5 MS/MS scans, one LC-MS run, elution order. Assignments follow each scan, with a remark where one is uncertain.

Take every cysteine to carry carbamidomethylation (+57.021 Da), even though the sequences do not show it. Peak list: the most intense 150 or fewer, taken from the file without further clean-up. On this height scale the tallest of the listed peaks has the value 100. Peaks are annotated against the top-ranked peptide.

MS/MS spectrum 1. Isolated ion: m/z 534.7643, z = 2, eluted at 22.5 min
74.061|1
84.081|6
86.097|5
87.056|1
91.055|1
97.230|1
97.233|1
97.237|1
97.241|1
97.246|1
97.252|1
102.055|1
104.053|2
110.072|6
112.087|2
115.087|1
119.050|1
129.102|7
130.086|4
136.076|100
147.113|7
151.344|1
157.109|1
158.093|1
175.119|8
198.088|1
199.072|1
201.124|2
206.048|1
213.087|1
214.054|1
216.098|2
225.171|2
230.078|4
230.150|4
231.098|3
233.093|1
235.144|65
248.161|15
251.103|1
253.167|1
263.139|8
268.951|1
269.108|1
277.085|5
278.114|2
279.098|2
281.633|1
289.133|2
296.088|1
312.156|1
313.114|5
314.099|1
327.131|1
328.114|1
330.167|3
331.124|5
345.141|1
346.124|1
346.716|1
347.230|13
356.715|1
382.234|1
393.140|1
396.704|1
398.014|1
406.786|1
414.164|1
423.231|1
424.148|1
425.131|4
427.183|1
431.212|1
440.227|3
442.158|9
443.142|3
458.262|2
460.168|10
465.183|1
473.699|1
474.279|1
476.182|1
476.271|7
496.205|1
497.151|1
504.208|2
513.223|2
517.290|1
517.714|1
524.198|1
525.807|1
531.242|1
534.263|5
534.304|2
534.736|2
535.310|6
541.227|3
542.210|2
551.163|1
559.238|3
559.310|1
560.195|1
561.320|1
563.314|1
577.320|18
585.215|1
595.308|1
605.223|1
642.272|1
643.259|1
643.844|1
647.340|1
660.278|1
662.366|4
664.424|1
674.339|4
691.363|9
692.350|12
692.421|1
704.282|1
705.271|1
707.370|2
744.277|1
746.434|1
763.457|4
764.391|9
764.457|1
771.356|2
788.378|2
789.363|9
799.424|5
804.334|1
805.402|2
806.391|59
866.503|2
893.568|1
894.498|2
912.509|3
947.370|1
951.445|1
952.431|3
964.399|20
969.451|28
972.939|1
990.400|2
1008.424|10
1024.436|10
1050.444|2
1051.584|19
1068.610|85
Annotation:
  147.113 y1 +K
  248.161 y2 +T
  347.230 y3 +V
  476.271 y4 +E
  577.320 y5 +T
  692.350 y6 +N[Deamidated]
  806.391 y7 +N
  969.451 y8 +Y
  263.139 b2 +VY
  129.102 y1-H2O
  130.086 y1-NH3
  230.150 y2-H2O
  458.262 y4-H2O
  559.310 y5-H2O
  674.339 y6-H2O
  788.378 y7-H2O
  789.363 y7-NH3
  951.445 y8-H2O
  952.431 y8-NH3
  705.271 b6-NH3
  804.334 b7-NH3
  235.144 a2
  201.124 int. VT
  213.087 int. TE-H2O
  230.078 int. NN[Deamidated]
  231.098 int. TE
  278.114 int. YN
  312.156 int. TEV-H2O
  313.114 int. NN[Deamidated]T-H2O
  328.114 int. N[Deamidated]TE-H2O
  330.167 int. TEV
  331.124 int. NN[Deamidated]T
  346.124 int. N[Deamidated]TE
  393.140 int. YNN[Deamidated]
  431.212 int. TEVT
  460.168 int. NN[Deamidated]TE
  74.061 T immonium
  84.081 K-NH3 immonium
  87.056 N immonium
  102.055 E immonium
  136.076 Y immonium
Call: VYNN[Deamidated]TEVTK, probability 70%; or VYN[Deamidated]NTEVTK, probability 25%

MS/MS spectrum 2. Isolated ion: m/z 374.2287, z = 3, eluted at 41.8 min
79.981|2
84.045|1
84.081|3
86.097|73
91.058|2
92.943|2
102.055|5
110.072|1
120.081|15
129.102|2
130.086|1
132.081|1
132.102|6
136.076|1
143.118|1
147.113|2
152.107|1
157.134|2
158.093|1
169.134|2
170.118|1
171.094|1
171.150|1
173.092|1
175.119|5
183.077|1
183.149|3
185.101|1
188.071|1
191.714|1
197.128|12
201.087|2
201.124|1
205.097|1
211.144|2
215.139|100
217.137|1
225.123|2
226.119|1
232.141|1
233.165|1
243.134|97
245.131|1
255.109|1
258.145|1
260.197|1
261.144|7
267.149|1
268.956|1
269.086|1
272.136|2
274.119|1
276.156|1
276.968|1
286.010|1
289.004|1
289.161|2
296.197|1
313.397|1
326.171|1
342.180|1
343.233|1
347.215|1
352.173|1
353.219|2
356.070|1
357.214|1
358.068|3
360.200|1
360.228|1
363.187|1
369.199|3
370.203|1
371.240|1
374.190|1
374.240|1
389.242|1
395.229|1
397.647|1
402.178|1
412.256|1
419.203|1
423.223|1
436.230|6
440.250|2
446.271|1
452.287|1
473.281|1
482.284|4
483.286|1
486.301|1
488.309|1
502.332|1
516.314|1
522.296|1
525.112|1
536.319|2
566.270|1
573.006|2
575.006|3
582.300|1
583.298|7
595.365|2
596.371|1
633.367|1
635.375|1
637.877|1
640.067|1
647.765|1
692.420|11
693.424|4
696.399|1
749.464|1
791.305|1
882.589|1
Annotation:
  175.119 y1 +R
  232.141 y2 +G
  369.199 y3 +H
  185.101 y3(2+)
  482.284 y4 +I
  595.365 y5 +L
  692.420 y6 +P
  243.134 b2 +IE
  158.093 y1-NH3
  352.173 y3-NH3
  225.123 b2-H2O
  215.139 a2
  173.092 int. EA-CO
  183.077 int. EA-H2O
  183.149 int. IP-CO
  201.087 int. EA
  211.144 int. IP
  84.045 E-H2O immonium
  86.097 L/I immonium
  102.055 E immonium
  110.072 H immonium
  370.203 y3+i
  483.286 y4+i
  596.371 y5+i
  693.424 y6+i
Call: IEAIPLIHGR as its M+2 isotope, probability 95%
Molecular formula: C51H87N15O13 | Share of listed intensity explained: 71%

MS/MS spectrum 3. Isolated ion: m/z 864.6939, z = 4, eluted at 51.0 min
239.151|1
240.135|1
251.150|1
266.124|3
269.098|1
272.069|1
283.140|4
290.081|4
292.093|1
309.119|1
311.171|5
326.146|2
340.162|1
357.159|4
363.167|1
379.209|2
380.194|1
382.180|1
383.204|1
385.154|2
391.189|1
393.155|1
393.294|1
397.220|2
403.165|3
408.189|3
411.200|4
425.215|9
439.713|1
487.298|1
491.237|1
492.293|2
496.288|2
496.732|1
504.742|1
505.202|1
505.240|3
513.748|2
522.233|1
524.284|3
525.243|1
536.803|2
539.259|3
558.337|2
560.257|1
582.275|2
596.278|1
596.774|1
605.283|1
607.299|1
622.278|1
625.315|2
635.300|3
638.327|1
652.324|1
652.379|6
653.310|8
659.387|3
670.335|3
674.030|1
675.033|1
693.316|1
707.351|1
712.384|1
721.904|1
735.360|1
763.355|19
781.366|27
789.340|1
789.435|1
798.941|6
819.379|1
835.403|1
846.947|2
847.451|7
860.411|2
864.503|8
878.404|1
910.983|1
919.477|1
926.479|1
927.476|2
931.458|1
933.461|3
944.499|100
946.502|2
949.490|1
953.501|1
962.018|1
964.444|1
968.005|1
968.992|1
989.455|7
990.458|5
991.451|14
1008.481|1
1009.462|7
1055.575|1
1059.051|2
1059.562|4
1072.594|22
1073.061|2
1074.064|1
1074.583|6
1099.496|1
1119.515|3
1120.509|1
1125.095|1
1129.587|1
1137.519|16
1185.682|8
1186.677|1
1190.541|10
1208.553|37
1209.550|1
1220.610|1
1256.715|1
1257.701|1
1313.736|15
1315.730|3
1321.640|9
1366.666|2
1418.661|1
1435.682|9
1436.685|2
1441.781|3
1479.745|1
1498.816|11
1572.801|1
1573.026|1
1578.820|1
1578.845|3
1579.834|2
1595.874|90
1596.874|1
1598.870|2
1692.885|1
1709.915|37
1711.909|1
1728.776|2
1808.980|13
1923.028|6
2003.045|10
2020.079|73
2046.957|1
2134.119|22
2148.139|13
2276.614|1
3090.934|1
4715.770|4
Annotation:
  487.298 y4
  558.337 y5 +A
  659.387 y6 +T
  847.451 y8 +GM
  944.499 y9 +P
  1072.594 y10 +K
  536.803 y10(2+)
  1185.682 y11 +I
  1256.715 y12 +A
  1313.736 y13 +G
  1498.816 y15 +GQ
  1595.874 y16 +P
  1709.915 y17 +N
  1808.980 y18 +V
  1923.028 y19 +N
  962.018 y19(2+)
  2020.079 y20 +P
  674.030 y20(3+)
  2134.119 y21 +N
  290.081 b2 +EC
  403.165 b3 +I
  653.310 b5 +LH
  781.366 b6 +Q
  391.189 b6(2+)
  439.713 b7(2+) +P
  1009.462 b8 +M
  1137.519 b9 +Q
  1208.553 b10 +A
  1321.640 b11 +I
  1435.682 b12 +N
  927.476 y9-NH3
  1055.575 y10-NH3
  1578.845 y16-NH3
  789.435 y16-H2O(2+)
  1692.885 y17-NH3
  846.947 y17-NH3(2+)
  953.501 y19-NH3(2+)
  2003.045 y20-NH3
  1059.051 y21-NH3(2+)
  272.069 b2-H2O
  385.154 b3-H2O
  635.300 b5-H2O
  763.355 b6-H2O
  382.180 b6-H2O(2+)
  860.411 b7-H2O
  991.451 b8-H2O
  1119.515 b9-H2O
  560.257 b9-H2O(2+)
  1190.541 b10-H2O
  652.324 b11-H2O(2+)
  1418.661 b12-NH3
  625.315 a5
  251.150 int. LH
  266.124 int. HQ
  283.140 int. PGQ
  311.171 int. PNV
  326.146 int. NPN
  340.162 int. PGQG
  357.159 int. QPM
  379.209 int. LHQ
  411.200 int. PGQGA
  425.215 int. NPNV
  492.293 int. ILHQ
  524.284 int. PGQGAI
  1120.509 b9-H2O+i
  1186.677 y11+i
  1209.550 b10+i
  1436.685 b12+i
  1596.874 y16+i
Call: ECILHQPMQAINPNVNPGQGAIKPGMTAAQIR as its M+1 isotope, probability 99%
Molecular formula: C147H244N46O44S3 | Share of listed intensity explained: 82%

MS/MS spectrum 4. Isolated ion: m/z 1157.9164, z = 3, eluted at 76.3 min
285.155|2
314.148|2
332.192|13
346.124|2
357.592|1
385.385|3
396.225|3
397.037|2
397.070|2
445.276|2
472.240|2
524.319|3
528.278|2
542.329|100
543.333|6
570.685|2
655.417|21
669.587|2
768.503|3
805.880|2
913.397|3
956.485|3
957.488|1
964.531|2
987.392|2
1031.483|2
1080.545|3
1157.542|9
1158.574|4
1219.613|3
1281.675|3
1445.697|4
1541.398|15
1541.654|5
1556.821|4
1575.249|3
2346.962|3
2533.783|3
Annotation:
  332.192 y3 +GQK
  445.276 y4 +I
  542.329 y5 +P
  655.417 y6 +I
  768.503 y7 +I
  1556.821 y14
  285.155 b3 +VQG
  314.148 int. GQQ
  346.124 int. TED
  396.225 int. PIGQ
  543.333 y5+i
Call: VQGWMAEDIEGQQIINTSDQTEDLIIPIGQK as its M+2 isotope, probability 55%

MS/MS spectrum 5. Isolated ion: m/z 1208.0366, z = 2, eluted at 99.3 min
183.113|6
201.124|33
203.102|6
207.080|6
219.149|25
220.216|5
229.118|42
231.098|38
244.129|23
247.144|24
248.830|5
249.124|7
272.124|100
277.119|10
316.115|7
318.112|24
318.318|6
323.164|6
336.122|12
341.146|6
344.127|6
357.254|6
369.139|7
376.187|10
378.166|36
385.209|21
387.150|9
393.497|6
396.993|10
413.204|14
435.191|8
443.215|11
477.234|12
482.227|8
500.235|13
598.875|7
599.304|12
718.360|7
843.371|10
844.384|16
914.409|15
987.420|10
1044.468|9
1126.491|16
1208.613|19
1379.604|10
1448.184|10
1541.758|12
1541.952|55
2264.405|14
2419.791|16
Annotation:
  207.080 y2 +GM
  336.122 y3 +E
  435.191 y4 +V
  272.124 b3 +DGV
  385.209 b4 +I
  500.235 b5 +D
  599.304 b6 +V
  843.371 b8 +DE
  914.409 b9 +A
  318.112 y3-H2O
  482.227 b5-H2O
  1126.491 b11-NH3
  244.129 a3
  316.115 int. DEA
  376.187 int. EFV
  378.166 int. TEF
  443.215 int. IDVD
  477.234 int. VTEF
Call: DGVIDVDEAQTMETVTEFVEGM, probability 90%
Molecular formula: C101H159N23O41S2 | Share of listed intensity explained: 43%

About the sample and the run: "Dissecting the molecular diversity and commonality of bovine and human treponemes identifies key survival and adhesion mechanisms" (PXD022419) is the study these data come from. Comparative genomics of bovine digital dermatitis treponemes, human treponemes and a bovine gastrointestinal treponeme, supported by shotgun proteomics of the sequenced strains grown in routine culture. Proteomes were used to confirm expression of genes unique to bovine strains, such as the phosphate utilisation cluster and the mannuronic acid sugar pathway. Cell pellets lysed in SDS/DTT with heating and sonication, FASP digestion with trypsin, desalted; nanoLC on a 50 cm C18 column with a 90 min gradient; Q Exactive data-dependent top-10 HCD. Sample details: organism: Treponema phagedenis; material: cell pellet. enzyme=trypsin. Which instrument? Q Exactive.